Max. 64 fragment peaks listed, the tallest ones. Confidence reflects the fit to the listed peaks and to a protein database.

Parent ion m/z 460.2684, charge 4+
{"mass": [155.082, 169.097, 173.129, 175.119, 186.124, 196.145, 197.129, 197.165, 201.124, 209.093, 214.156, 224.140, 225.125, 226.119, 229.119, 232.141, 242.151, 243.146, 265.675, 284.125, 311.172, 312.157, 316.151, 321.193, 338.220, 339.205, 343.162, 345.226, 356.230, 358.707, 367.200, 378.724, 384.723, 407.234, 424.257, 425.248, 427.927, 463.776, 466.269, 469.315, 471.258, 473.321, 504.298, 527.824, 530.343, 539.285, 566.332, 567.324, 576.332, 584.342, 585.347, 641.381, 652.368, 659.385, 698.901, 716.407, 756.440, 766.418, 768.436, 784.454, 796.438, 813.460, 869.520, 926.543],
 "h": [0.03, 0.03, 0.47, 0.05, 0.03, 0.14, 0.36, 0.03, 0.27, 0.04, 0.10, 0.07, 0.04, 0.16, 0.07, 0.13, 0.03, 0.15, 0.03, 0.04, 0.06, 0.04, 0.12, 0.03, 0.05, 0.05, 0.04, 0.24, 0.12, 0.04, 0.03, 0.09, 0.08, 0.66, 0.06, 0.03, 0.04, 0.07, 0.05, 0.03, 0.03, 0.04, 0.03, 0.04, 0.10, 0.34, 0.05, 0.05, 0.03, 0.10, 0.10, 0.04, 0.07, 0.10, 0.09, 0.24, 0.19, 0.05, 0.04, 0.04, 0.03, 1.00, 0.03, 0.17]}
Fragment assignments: internal PG (155.08) | internal LS-CO (173.13) | y1+ (175.12) | internal LS (201.12) | a2+ (214.16) | b2-H2O+ (224.14) | b2-NH3+ (225.13) | internal LD (229.12) | y2+ (232.14) | b2+ (242.15) | internal NK (243.15) | y4++ (265.68) | internal PGE (284.13) | b3-H2O+ (311.17) | b3-NH3+ (312.16) | internal SLD (316.15) | y5-H2O++ (321.19) | internal DIN (343.16) | y3+ (345.23) | internal INK (356.23) | y6++ (358.71) | y7++ (407.23) | b4-H2O+ (424.26) | y11+++ (427.93) | y8++ (463.78) | y12+++ (466.27) | internal INKL (469.32) | internal DINK (471.26) | b9-H2O++ (504.30) | y9++ (527.82) | y4+ (530.34) | b5-H2O+ (539.29) | y10-NH3++ (576.33) | y11++ (641.38) | b6-H2O+ (652.37) | y5+ (659.39) | y12++ (698.90) | y6+ (716.41) | b7-H2O+ (766.42) | y7-NH3+ (796.44) | y7+ (813.46) | y8+ (926.54)
Best match: QLSLDINKLPGEK(cam)LGR
How sure: 80%
Close rivals: QLSLDINKLPGE(cam)KLGR, probability 10%
Same sequence; the site is what is uncertain.
Observed mass: 1837.044 Da

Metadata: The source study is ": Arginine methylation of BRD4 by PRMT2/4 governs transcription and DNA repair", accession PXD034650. Sample organism: Homo sapiens. The sample: strain: HEK293T; material: Myc-BRD4 immunoprecipitate gel band; genotype: overexpression of Myc-BRD4. Enzymatic digestion was performed using trypsin. The peptide ions were fragmented by HCD; the mass spectrometer was Orbitrap Fusion Lumos.